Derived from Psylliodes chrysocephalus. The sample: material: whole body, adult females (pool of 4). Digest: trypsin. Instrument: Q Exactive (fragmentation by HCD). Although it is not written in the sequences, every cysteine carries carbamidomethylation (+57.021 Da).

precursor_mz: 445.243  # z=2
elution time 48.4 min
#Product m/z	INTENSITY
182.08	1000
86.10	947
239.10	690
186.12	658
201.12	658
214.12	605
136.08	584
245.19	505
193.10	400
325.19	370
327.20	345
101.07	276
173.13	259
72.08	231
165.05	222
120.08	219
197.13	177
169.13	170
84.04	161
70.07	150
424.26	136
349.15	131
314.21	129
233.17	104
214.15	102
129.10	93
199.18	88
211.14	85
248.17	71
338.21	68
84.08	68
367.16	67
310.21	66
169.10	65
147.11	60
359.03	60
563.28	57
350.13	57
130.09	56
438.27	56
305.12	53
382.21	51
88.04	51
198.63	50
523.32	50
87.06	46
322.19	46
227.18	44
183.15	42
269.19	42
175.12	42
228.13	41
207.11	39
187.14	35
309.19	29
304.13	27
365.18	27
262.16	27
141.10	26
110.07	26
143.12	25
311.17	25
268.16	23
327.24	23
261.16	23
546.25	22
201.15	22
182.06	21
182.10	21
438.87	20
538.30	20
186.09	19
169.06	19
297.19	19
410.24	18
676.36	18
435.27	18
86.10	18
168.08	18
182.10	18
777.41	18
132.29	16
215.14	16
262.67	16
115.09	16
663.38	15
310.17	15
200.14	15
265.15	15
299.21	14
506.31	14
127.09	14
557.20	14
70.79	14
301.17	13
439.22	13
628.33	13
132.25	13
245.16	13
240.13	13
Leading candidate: NVLPVQGY [confident]
Modified residues: none; Monoisotopic mass: 888.4705 Da; Intensity explained: 63%; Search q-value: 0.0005; Observed mass: 888.471 Da; Order not shown by the fragments: N1-V2
Annotated peaks:
y1: 182.08
y2: 239.10
y3: 367.16
y5: 563.28
y6: 676.36
b2: 214.12
b3: 327.20
b4: 424.26
b5: 523.32
y3-H2O: 349.15
y3-NH3: 350.13
y5-NH3: 546.25
b3-H2O: 309.19
b3-NH3: 310.17
a1: 87.06
a2: 186.12
a3: 299.21
internal PV-CO: 169.13
internal LP-CO: 183.15
internal QG: 186.09
internal PV: 197.13
internal VQ-CO: 200.14
internal LP: 211.14
internal VQ: 228.13
internal VLP: 310.21
internal PVQ: 325.19
internal PVQG: 382.21
internal LPVQ: 438.27
imm(P): 70.07
imm(V): 72.08
imm(Q-NH3): 84.04
imm(L/I): 86.10
imm(Q): 101.07
imm(Y): 136.08